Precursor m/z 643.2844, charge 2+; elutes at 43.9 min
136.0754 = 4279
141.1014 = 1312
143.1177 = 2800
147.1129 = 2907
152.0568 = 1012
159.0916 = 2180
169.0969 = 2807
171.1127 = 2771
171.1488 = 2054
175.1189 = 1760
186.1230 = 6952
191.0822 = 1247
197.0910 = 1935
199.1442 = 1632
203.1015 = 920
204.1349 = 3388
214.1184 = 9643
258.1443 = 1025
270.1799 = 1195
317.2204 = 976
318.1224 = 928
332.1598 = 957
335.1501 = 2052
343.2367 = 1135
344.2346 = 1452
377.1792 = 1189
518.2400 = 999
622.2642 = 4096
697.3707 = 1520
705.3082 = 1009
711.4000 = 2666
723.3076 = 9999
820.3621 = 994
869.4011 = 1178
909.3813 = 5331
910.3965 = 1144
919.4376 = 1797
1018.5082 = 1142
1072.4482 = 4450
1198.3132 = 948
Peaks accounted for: Y immonium 136.0754, W immonium 159.0916, y(1) 175.1189, a(2) 186.1230, b(2)-NH3 197.0910, b(2) 214.1184, y(2)-NH3 318.1224, y(2) 335.1501, b(3) 377.1792, y(5) 622.2642, y(6)-H2O 705.3082, y(6) 723.3076, y(7) 909.3813, y(8) 1072.4482
Shortlist:
- VNYWTGTEC(cam)R: confident, 99%
Modified residues: carbamidomethylation on C9
Elemental formula: C55H80N16O18S
Calculated monoisotopic mass: 1284.5557 Da
Mass error: -1.1 ppm
Intensity explained: 57%
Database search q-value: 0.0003

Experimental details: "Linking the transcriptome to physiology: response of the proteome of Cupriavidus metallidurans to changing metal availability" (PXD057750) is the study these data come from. Sample organism: Cupriavidus metallidurans CH34. Sample conditions: medium: Tris-buffered mineral salt medium with sodium gluconate. Proteins were subjected to digestion with trypsin. The measurements used Orbitrap Exploris 480 as the mass spectrometer and HCD for fragmentation.